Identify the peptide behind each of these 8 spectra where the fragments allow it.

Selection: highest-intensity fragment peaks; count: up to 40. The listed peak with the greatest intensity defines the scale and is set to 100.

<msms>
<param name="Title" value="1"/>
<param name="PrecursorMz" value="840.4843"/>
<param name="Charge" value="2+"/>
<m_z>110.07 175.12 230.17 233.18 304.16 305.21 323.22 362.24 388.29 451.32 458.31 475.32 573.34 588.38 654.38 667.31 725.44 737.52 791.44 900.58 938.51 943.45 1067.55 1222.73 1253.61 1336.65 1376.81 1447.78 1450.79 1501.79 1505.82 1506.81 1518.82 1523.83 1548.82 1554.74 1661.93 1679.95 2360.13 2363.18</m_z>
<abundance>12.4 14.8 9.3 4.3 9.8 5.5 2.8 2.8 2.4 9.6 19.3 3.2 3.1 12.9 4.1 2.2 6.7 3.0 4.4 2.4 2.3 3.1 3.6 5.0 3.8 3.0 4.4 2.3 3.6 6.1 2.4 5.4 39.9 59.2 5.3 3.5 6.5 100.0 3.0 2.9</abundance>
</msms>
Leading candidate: (tmtpro)-K(tmtpro)YISFEER
Chance of being right: 0.75
Observed mass: 1678.954 Da
Peaks accounted for: y1 (175.12) | y2 (304.16) | intact tag (305.21) | y5 (667.31) | b1 (737.52) | b2 (900.58) | y7 (943.45) | b6 (1376.81) | parent (1679.95)

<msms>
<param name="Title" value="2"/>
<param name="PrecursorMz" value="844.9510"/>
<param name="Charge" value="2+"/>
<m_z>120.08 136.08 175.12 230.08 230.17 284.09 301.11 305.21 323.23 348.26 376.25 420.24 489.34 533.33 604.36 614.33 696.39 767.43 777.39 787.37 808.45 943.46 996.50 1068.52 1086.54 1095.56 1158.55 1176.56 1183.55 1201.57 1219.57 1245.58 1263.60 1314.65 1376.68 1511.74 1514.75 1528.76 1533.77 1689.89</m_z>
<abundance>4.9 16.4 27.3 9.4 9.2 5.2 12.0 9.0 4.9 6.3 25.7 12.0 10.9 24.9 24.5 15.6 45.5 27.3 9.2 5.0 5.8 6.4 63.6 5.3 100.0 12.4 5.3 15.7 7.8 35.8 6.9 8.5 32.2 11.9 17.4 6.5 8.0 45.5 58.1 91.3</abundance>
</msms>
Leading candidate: (tmtpro)-AIN(deam)GFFTSNSAVR
Chance of being right: 0.75
Observed mass: 1687.887 Da
Peaks accounted for: immonium F (120.08) | y1 (175.12) | intact tag (305.21) | a1 (348.26) | b1 (376.25) | b2 (489.34) | b3 (604.36) | b5 (808.45) | y10-NH3 (1068.52) | y11-NH3 (1183.55)

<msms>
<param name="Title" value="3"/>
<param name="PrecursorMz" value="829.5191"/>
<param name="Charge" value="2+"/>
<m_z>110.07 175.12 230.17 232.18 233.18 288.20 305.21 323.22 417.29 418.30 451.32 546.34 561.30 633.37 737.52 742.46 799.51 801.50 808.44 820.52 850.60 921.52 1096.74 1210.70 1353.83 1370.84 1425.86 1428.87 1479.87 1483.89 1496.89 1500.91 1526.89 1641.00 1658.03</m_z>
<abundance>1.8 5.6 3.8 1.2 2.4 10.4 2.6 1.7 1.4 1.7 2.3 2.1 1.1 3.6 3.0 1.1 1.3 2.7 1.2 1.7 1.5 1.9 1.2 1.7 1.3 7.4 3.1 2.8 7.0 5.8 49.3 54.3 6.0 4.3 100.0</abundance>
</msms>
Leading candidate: (tmtpro)-K(tmtpro)IFVSGEIR picked at isotope +1
Chance of being right: 0.85
Backbone bonds with an ion: 5 of 8; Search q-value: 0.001; Source protein: Acyl-coenzyme A thioesterase THEM4 (THEM4, A0A9F2N6E3); Species: Python bivittatus; Observed mass: 1657.024 Da (M+1 peak); Order not fixed by the main ion series: F3-V4, S5-E7
Peaks accounted for: y1 (175.12) | y2 (288.20) | intact tag (305.21) | y5 (561.30) | b1 (737.52) | b2 (850.60) | b4 (1096.74)

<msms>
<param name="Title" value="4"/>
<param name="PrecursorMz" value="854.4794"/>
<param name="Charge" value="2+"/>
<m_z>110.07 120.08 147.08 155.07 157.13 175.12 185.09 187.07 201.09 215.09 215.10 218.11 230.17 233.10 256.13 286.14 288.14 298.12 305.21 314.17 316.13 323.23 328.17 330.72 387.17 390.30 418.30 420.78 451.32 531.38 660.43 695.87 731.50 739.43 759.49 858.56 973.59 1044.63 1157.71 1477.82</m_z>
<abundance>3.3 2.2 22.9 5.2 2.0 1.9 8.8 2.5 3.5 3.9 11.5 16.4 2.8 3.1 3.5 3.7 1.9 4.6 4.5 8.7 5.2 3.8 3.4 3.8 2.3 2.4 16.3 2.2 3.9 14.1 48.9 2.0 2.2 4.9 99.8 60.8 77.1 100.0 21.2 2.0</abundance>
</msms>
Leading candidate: (tmtpro)-IIEVVDAIMTTAQ
Chance of being right: 0.99
Precursor error: -0.4 ppm; Backbone bonds with an ion: 10 of 12; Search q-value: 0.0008; Source protein: ATP-dependent 6-phosphofructokinase (PFKP, A0A9F2PLJ8); Species: Python bivittatus; Observed mass: 1706.944 Da; Specificity: one end was not made by the enzyme; Order not fixed by the main ion series: M9-T11
Peaks accounted for: y1 (147.08) | DA internal (187.07) | y2-NH3 (201.09) | MT-H2O internal (215.09) | VD internal (215.10) | y2 (218.11) | MT internal (233.10) | VDA internal (286.14) | intact tag (305.21) | VVD internal (314.17) | a1 (390.30) | b1 (418.30) | b2 (531.38) | b3 (660.43) | a4 (731.50) | b4 (759.49) | b5 (858.56) | b6 (973.59) | b7 (1044.63) | b8 (1157.71)

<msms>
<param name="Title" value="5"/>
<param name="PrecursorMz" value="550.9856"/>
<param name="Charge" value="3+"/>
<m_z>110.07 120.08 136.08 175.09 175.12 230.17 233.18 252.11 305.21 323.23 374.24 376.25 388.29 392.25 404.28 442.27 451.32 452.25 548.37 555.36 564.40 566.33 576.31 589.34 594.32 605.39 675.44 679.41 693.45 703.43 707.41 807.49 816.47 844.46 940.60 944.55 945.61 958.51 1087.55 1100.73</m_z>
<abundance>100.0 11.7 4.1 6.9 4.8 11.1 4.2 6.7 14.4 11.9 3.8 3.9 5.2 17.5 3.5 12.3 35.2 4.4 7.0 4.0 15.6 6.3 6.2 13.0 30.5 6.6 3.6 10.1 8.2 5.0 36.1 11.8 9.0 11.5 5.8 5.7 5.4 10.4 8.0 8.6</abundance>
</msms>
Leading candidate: (tmtpro)-SW(ox)LHNELK(tmtpro)
Chance of being right: 0.75
Observed mass: 1649.935 Da
Peaks accounted for: immonium H (110.07) | HN internal (252.11) | intact tag (305.21) | b1 (392.25) | y1 (451.32) | y2 (564.40) | a2 (566.33) | b2-H2O (576.31) | b2 (594.32) | y3-H2O (675.44) | a3 (679.41) | y3 (693.45) | b3 (707.41) | y4 (807.49) | a4 (816.47) | b4 (844.46) | y5 (944.55) | b5 (958.51) | b6 (1087.55)

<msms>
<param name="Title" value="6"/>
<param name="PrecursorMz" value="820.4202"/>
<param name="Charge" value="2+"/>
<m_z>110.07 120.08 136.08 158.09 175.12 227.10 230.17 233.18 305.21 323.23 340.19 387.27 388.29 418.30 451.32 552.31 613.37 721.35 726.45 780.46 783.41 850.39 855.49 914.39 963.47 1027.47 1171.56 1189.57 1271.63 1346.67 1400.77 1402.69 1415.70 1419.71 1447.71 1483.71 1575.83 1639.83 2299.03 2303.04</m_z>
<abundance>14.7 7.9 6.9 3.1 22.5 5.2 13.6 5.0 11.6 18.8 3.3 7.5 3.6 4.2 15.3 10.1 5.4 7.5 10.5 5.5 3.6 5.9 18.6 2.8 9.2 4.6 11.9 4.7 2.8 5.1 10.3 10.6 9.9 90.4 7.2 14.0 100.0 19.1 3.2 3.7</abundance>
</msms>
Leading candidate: (tmtpro)-M(ox)W(diox)DELPEIVR
Chance of being right: 0.90
Precursor error: +0.6 ppm; Backbone bonds with an ion: 5 of 9; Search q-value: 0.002; Source protein: D-beta-hydroxybutyrate dehydrogenase, mitochondrial (BDH1, A0A9F5JFF0); Species: Python bivittatus; Observed mass: 1638.826 Da; Order not fixed by the main ion series: M1-D3, P6-E7, I8-V9
Peaks accounted for: y1-NH3 (158.09) | y1 (175.12) | intact tag (305.21) | y3 (387.27) | y5 (613.37) | b3-CH4SO (721.35) | y6 (726.45) | b4-CH4SO (850.39) | y7 (855.49) | b4 (914.39) | b5-CH4SO (963.47) | b5 (1027.47) | y9-NH3 (1171.56) | b7-CH4SO (1189.57) | b9-H2O (1447.71) | parent (1639.83)

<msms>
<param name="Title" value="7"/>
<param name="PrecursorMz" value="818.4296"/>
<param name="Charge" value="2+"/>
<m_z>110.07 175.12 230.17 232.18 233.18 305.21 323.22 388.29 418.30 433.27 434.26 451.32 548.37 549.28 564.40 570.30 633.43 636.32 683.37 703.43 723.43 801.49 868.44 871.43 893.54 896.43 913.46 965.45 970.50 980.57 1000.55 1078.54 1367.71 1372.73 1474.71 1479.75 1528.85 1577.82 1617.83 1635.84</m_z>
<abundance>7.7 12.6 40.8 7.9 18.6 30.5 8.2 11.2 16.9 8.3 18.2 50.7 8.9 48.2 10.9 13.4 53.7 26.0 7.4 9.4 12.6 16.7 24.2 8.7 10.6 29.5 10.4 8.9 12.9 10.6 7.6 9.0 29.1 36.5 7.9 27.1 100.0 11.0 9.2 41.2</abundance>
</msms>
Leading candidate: (tmtpro)-EDSP(ox)YC(cam)IK(tmtpro)
Chance of being right: 0.70
Observed mass: 1634.845 Da
Peaks accounted for: intact tag (305.21) | b1 (434.26) | y1 (451.32) | b2 (549.28) | y2 (564.40) | b3 (636.32) | y5 (1000.55)

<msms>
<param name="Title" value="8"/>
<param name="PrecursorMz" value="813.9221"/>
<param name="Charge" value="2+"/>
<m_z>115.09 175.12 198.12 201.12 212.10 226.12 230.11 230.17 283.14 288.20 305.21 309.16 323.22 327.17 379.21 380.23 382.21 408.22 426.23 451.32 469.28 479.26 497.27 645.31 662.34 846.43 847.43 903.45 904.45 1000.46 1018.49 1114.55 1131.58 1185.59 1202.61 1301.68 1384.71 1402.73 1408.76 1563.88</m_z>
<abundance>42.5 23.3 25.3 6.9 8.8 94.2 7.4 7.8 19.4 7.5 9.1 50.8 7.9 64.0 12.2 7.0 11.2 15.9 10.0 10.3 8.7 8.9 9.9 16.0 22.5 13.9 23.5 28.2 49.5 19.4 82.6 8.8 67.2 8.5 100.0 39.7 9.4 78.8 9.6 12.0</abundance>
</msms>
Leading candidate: PQTVALNGPSPWGFR
Chance of being right: 0.99
Precursor error: -1.1 ppm; Backbone bonds with an ion: 9 of 14; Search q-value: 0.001; Source protein: PDZ and LIM domain protein 4 (PDLIM4, A0A9F2R0F8); Species: Python bivittatus; Observed mass: 1625.830 Da; Order not fixed by the main ion series: P1-Q2, L6-N7, P9-S10, P11-W12, G13-F14
Peaks accounted for: y1 (175.12) | a2 (198.12) | TV internal (201.12) | QT-H2O internal (212.10) | b2 (226.12) | QT internal (230.11) | b3-H2O (309.16) | b3 (327.17) | y3 (379.21) | LNGP internal (382.21) | b4-H2O (408.22) | b4 (426.23) | a5 (469.28) | b5-H2O (479.26) | b5 (497.27) | y5-NH3 (645.31) | y5 (662.34) | y7 (846.43) | y8 (903.45) | y9-NH3 (1000.46) | y13-NH3 (1384.71)

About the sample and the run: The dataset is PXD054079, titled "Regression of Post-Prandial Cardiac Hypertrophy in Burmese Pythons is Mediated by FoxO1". The sample originates from Python bivittatus. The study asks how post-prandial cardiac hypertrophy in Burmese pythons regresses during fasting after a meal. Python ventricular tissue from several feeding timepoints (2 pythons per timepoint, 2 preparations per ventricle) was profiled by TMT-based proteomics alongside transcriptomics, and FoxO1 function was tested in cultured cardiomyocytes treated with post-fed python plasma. Digest: trypsin. Instrument: Q Exactive HF-X. The peak lists were processed by MaxQuant, which moves fragments of known charge to their 1+ m/z.